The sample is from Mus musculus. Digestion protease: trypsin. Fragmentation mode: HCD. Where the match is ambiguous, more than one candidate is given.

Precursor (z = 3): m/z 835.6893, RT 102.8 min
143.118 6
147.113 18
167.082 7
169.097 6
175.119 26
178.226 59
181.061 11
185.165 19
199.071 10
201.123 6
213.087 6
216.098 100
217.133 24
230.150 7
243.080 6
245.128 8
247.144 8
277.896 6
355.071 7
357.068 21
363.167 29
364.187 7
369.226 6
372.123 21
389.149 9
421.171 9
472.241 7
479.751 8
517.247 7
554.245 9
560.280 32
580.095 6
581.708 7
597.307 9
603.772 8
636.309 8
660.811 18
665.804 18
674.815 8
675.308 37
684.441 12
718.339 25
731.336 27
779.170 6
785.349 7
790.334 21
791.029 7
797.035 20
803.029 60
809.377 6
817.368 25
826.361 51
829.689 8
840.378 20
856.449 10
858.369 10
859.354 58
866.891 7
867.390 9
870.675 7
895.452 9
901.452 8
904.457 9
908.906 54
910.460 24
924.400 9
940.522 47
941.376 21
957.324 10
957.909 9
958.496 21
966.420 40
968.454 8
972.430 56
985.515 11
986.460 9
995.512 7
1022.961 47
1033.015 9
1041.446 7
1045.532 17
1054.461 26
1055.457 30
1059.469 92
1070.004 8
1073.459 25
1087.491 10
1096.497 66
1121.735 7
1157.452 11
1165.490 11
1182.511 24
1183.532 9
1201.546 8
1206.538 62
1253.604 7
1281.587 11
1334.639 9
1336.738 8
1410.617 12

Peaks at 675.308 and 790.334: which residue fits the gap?
Spacing 115.026 -> aspartate (D), residue mass 115.027.

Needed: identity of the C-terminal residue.
R, that is, arginine.

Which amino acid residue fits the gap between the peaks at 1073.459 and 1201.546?
It works out to 128.087, which fits lysine (K) (residue mass 128.095).

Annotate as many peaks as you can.
| m/z | ion |
|---|---|
| 175.12 | y1 |
| 560.28 | y4 |
| 675.31 | y5 |
| 790.33 | y6 |
| 957.32 | y7 |
| 1157.45 | y9 |
| 957.91 | y15 2+ |
| 216.10 | b2 |
| 363.17 | b3 |
| 1073.46 | b9 |
| 1201.55 | b10 |
| 674.82 | b11 2+ |
| 718.34 | b12 2+ |
| 858.37 | b14 2+ |
| 859.35 | y7-H3PO4 |
| 972.43 | y8-H3PO4 |
| 1059.47 | y9-H3PO4 |
| 1206.54 | y10-H3PO4 |
| 603.77 | y10-H3PO4 2+ |
| 1334.64 | y11-H3PO4 |
| 840.38 | y14-H3PO4 2+ |
| 908.91 | y15-H3PO4 2+ |
| 966.42 | y16-H3PO4 2+ |
| 1022.96 | y17-H3PO4 2+ |
| 1096.50 | y18-H3PO4 2+ |
| 199.07 | b2-NH3 |
| 1055.46 | b9-H2O |
| 1183.53 | b10-H2O |
| 665.80 | b11-H2O 2+ |
| 809.38 | b14-H3PO4 2+ |
| 866.89 | b15-H3PO4 2+ |
| 924.40 | b16-H3PO4 2+ |
| 803.03 | p-H3PO4 3+ |
| 829.69 | p-H2O 3+ |
| 201.12 | internal SL |
| 230.15 | internal TK |
| 867.39 | b15-H3PO4 2+ isotope |

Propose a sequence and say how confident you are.
SQFLDHEDTKFSLS(+79.97)DDQQER
Probability: 98%

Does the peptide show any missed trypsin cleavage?
1, namely after K10.

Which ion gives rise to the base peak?
At m/z 216.098: b2, corresponding to the first 2 residues (SQ), charge 1+.

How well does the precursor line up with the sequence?
Using the theoretical m/z of 835.6904, one obtains an error of -1.3 ppm.